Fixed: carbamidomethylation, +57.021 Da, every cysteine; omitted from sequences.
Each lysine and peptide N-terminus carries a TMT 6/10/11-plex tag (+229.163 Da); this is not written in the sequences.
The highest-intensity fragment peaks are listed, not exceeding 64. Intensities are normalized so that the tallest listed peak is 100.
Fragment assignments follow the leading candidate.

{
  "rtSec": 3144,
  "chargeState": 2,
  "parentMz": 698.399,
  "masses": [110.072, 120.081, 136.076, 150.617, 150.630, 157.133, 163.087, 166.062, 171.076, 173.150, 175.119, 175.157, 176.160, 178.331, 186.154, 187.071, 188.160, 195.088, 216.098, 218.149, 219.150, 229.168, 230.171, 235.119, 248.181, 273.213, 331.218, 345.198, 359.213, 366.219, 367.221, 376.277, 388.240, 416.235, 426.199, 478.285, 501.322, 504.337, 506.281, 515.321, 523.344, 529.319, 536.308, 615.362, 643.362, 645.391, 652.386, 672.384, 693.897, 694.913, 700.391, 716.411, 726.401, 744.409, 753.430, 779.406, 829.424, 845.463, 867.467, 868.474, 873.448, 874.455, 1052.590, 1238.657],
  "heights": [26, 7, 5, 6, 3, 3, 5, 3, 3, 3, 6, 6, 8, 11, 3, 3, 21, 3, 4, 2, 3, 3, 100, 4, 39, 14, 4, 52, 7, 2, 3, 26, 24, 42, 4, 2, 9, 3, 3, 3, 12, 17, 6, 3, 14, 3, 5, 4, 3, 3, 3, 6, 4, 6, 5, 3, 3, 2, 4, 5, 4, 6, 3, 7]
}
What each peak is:
- y1, 376.277
- y2, 523.344
- y3, 652.386
- y4, 753.430
- b1, 345.198
- b2, 416.235
- b3, 529.319
- b4, 643.362
- b5, 744.409
- b6, 873.448
- b5-H2O, 726.401
- a2, 388.240
- a3, 501.322
- a4, 615.362
- a5, 716.411
- a6, 845.463
- Imm-F, 120.081
- tag ion, 230.171
Peptide call: DAINTEFK (0.99)
Mods: only the fixed ones | Elemental formula: C57[13C]8H104N12[15N]2O19 | Calculated monoisotopic mass: 1394.7811 Da | Bond coverage: 7 of 7 | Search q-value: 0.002 | Protein: Vimentin (VIM, P08670) | Protein positions: 90-97 | Protein's organism: Homo sapiens | Measured neutral mass: 1394.783 Da | Order taken from the database: none

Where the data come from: This one is from Homo sapiens. Conditions of this sample: material: lower extremity artery. Digestion was done with trypsin. Note that the data were acquired on TripleTOF 5600 with HCD fragmentation.